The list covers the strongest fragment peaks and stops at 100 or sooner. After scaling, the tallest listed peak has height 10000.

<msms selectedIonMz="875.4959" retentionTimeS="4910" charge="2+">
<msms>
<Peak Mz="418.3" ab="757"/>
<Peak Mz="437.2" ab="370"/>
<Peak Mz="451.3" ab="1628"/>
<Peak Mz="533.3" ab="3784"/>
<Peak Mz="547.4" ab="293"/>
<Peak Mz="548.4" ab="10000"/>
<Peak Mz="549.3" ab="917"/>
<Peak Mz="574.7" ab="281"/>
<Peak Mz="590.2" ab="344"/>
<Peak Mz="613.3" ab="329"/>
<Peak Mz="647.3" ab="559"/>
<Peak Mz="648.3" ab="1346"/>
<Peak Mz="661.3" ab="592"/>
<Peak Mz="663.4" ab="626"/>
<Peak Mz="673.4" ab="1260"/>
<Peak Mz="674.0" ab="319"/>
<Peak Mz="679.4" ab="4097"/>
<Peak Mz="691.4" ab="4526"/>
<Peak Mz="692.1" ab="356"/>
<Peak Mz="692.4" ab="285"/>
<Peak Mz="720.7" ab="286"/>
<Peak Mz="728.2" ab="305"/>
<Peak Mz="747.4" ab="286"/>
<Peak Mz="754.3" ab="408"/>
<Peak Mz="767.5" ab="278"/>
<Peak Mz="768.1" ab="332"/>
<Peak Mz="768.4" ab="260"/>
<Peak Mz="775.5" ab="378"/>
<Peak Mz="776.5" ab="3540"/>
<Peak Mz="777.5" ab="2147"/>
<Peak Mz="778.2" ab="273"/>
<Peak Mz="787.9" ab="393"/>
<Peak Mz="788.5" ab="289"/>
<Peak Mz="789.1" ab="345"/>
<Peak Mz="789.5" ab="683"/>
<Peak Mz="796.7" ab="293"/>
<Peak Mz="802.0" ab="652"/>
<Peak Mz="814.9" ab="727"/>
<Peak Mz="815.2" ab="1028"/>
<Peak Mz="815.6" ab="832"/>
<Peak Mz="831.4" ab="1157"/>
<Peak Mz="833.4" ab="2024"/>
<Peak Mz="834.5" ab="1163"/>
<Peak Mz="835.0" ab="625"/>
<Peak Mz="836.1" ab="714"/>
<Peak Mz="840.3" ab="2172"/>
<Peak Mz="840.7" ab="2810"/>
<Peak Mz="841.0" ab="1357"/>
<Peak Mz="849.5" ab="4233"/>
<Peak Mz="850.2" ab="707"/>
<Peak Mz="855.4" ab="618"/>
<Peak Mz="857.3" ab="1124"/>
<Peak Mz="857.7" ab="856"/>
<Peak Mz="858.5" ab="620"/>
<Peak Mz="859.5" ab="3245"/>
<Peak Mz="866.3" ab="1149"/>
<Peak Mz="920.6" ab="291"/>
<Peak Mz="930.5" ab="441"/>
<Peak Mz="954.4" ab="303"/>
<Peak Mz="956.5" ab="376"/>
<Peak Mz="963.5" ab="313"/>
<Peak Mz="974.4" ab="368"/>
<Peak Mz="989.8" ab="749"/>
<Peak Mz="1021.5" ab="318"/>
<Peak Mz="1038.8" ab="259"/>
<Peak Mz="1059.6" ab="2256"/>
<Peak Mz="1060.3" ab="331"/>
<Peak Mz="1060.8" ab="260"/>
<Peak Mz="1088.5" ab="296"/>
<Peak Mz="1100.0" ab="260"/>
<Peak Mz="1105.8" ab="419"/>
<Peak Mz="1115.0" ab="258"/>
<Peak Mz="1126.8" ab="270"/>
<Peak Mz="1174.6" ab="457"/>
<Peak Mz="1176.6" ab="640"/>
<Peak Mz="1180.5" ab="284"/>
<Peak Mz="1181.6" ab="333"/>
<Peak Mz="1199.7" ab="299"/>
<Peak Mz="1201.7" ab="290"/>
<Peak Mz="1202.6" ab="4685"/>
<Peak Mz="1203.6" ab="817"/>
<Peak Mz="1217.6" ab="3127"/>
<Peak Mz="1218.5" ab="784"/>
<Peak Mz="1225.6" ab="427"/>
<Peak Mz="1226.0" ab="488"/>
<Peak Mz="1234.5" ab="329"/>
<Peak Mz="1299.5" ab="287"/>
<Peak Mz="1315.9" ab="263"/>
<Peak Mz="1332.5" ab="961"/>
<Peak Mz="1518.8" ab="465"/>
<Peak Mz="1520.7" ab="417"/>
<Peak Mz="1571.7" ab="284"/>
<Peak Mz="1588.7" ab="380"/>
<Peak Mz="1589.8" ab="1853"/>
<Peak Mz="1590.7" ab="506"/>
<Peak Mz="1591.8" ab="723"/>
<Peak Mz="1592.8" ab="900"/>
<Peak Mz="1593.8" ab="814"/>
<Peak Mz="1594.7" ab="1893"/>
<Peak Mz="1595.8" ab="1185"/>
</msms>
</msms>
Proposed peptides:
1. (tmtpro)-LDGTWPPMPK(tmtpro) - 0.99
PTMs: a TMTpro tag on the N-terminus and a TMTpro tag on K10
Elemental formula: C69[13C]14H130N14[15N]4O20S
Calculated monoisotopic mass: 1748.9781 Da
Matched intensity: 54%
Protein: Uncharacterized protein (KY5_6403c, A0A291QI82)
Taxon: Streptomyces formicae
Observed mass: 1748.977 Da
Order not shown by the fragments: W5-P6
Peaks accounted for: y(1) at 451.3; y(2) at 548.4; y(3) at 679.4; y(4) at 776.5; y(6) at 1059.6; y(8) at 1217.6; b(1) at 418.3; b(2) at 533.3; b(3) at 590.2; b(4) at 691.4; b(6) at 974.4; b(8) at 1202.6; y(8)-H2O at 1199.7; b(4)-H2O at 673.4; b(5)-H2O at 859.5; b(6)-H2O at 956.5; a(4) at 663.4; a(5) at 849.5; a(8) at 1174.6; parent-H2O(2+) at 866.3; y(2) isotope at 549.3; y(4) isotope at 777.5; b(8) isotope at 1203.6; y(8) isotope at 1218.5

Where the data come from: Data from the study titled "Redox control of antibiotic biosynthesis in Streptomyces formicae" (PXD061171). Organism: Streptomyces formicae. Sample conditions: material: whole-cell biomass; medium: SFM agar; time: 5 days growth. The peptides come from proteins digested with trypsin. Fragmentation by CID; spectra measured on Orbitrap Eclipse. The fragment scans are low resolution (about ±0.5 m/z).